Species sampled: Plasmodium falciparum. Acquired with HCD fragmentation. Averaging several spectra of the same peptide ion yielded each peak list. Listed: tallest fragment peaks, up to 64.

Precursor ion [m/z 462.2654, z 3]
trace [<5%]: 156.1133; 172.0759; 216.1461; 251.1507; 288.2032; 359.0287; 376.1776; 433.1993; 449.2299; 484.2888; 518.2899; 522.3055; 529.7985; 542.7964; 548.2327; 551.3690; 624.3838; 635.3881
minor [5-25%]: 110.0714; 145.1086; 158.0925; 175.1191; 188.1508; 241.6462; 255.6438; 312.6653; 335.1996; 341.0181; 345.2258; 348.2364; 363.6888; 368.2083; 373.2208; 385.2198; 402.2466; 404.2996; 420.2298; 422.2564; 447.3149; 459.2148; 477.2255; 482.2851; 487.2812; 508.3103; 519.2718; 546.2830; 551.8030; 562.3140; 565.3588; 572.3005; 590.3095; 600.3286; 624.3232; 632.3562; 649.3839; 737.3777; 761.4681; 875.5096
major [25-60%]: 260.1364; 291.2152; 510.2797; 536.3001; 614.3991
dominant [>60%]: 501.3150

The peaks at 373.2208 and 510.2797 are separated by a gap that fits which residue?
The step is 137.0589; histidine (H) has residue mass 137.0589 and matches it.

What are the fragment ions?
175.1191 y1, 288.2032 y2, 402.2466 y3, 501.3150 y4, 614.3991 y5, 761.4681 y6, 875.5096 y7, 260.1364 b1, 373.2208 b2, 510.2797 b3, 255.6438 b3^2, 624.3232 b4, 312.6653 b4^2, 158.0925 y1-17, 385.2198 y3-17, 484.2888 y4-17, 345.2258 a2, 482.2851 a3, 251.1507 IH internal, 110.0714 H immonium, 145.1086 intact tag

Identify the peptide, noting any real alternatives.
[+144.1021]-DIHNFIVNLR 99%